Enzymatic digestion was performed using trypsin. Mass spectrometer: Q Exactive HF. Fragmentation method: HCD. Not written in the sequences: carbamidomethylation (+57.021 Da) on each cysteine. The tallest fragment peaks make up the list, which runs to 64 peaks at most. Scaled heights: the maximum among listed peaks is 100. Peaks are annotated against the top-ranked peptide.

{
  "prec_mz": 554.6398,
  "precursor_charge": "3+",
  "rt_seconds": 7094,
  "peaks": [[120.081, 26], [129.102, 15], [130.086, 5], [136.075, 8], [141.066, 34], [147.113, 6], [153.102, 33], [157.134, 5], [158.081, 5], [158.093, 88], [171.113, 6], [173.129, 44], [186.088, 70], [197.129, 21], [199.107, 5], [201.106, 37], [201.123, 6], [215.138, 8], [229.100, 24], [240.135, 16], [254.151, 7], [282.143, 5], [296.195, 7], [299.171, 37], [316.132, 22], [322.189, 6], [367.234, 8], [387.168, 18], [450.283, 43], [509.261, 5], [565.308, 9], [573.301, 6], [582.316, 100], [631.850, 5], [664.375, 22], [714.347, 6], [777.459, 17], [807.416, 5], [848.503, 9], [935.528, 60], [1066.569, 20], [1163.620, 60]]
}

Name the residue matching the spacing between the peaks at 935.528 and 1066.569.
Between the peaks lies a gap of 131.041, matching methionine (M), for which the residue mass is 131.040.

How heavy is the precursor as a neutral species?
1660.898 Da, i.e. (m/z − 1.00728) × 3.

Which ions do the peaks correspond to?
147.113,y1 +K
450.283,y3 +FR
565.308,y4 +D
664.375,y5 +V
777.459,y6 +L
848.503,y7 +A
935.528,y8 +S
1066.569,y9 +M
1163.620,y10 +P
582.316,y10(2+)
631.850,y11(2+) +V
186.088,b2 +NA
299.171,b3 +I
129.102,y1-H2O
130.086,y1-NH3
282.143,b3-NH3
158.093,a2
173.129,internal TV-CO
197.129,internal VP
201.106,internal PM-CO
201.123,internal TV
215.138,internal IT
229.100,internal PM
316.132,internal PMS
387.168,internal PMSA
120.081,Imm-F

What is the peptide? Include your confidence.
{"NAITVPMSALVDFRK": "99%"}

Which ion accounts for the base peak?
The peak at m/z 582.316 is the ion y10(2+), which here means the last 10 residues (PMSALVDFRK), charge 2+.